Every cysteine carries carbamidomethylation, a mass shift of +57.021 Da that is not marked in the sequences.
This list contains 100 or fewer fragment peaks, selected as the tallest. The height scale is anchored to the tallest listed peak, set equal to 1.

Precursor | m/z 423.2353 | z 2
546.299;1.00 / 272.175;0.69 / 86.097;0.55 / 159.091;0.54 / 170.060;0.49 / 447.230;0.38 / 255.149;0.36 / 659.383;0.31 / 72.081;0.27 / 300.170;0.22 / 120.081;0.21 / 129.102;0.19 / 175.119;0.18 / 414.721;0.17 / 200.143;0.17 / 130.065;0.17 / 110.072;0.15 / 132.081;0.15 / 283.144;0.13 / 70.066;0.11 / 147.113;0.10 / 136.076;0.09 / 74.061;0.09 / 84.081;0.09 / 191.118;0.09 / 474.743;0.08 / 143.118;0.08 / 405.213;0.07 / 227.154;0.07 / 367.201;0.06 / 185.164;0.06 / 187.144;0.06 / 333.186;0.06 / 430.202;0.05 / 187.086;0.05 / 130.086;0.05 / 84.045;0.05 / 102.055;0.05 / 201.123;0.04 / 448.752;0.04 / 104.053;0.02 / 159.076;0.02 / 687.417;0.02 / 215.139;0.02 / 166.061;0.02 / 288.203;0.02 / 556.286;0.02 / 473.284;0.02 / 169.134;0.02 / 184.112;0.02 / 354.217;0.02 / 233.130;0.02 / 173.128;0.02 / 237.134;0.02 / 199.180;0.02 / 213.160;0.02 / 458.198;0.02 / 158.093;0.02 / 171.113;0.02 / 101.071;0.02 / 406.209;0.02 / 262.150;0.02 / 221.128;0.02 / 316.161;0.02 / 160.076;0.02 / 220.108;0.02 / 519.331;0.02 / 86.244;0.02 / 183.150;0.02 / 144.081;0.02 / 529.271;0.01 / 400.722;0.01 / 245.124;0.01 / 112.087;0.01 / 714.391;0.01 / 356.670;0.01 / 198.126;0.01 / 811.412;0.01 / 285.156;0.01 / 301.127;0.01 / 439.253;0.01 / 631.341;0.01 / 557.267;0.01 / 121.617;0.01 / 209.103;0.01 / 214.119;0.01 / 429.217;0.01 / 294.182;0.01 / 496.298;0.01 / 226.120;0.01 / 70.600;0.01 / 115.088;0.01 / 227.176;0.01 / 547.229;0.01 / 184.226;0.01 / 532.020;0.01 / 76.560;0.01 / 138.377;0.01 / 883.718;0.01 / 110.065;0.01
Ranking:
1) WLVNASR - confident
Mods: none
Molecular formula: C38H60N12O10
Monoisotopic mass: 844.4555 Da
Observed mass: 844.456 Da
Residues the ladder does not order: none
Fragment annotation: imm V 72.081; imm L/I 86.097; imm R-NH3 112.087; y1-NH3 158.093; int AS 159.076; imm W 159.091; y1 175.119; int LV-CO 185.164; int LV 213.160; int VN 214.119; y2-NH3 245.124; y2 262.150; a2 272.175; int VNA 285.156; b2 300.170; y3-NH3 316.161; y3 333.186; p-NH3++ 414.721; y4-H2O 429.217; y4-NH3 430.202; y4 447.230; y5-NH3 529.271; y5 546.299; y6 659.383

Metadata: Digestion: trypsin.